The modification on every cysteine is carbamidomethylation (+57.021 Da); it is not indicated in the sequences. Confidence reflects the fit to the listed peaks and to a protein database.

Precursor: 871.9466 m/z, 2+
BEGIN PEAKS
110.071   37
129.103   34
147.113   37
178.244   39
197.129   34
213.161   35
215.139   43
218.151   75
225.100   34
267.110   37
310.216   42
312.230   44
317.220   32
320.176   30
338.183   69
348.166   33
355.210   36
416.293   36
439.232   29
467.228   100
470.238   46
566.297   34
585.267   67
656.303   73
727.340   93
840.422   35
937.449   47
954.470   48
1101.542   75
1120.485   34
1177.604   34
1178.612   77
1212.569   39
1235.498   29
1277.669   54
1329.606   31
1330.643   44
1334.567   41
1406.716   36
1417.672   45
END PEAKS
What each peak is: [(467.228, "b4+"), (218.151, "y2+"), (338.183, "b3+"), (937.449, "b8+"), (1212.569, "b10+"), (147.113, "y1+"), (110.071, "H immonium"), (416.293, "y4+"), (566.297, "b5+"), (129.103, "y1-H2O+"), (1177.604, "y10+"), (317.220, "y3+"), (320.176, "b3-H2O+"), (439.232, "a4+")]
Proposed peptide: LSHEVGWQFQDVVAK (99%)
Mods: none | Chemical formula: C80H119N21O23 | Calculated monoisotopic mass: 1741.8788 Da | Mass error: -0.1 ppm | Bond coverage: 9 of 14 | Protein: Large ribosomal subunit protein uL13 (rpl-13A, Q27389) | Residues: 141-155 | Observed mass: 1741.879 Da | Order taken from the database: L1-H3, G6-Q8, F9-Q10

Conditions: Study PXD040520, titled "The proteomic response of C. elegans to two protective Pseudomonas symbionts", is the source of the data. The material is from Caenorhabditis elegans. Enzymatic digestion was performed using trypsin. Fragmentation was carried out by HCD, with Orbitrap Fusion Lumos as the instrument.